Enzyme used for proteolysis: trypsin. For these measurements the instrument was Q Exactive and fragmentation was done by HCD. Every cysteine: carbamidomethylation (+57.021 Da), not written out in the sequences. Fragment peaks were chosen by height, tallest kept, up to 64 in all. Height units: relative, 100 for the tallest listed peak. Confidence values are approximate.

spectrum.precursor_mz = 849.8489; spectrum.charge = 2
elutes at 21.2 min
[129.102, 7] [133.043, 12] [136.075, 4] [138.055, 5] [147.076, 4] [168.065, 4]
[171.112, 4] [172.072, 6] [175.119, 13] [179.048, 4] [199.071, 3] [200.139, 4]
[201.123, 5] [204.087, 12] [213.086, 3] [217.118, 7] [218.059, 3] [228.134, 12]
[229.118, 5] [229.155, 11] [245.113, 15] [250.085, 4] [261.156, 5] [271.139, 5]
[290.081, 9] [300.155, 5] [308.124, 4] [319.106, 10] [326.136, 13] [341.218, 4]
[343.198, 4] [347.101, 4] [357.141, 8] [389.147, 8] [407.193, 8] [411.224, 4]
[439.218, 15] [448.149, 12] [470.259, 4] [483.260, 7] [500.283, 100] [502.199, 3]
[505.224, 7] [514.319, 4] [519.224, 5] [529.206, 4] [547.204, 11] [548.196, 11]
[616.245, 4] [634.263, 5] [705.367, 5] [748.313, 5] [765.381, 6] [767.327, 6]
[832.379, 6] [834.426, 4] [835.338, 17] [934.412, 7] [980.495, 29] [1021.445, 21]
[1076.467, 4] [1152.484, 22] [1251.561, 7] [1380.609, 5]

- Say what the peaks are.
  * 261.156 = y2
* 505.224 = y4
* 634.263 = y5
* 748.313 = y6
* 835.338 = y7
* 934.412 = y8
* 1021.445 = y9
* 1152.484 = y10
* 1251.561 = y11
* 1380.609 = y12
* 319.106 = b3
* 448.149 = b4
* 129.102 = y1-H2O
* 529.206 = b5-H2O
* 347.101 = int(GCE)
* 389.147 = int(CEV)
* 133.043 = imm(C(cam))

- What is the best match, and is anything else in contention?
  1. TGCEVMSVSNEDENK 0.99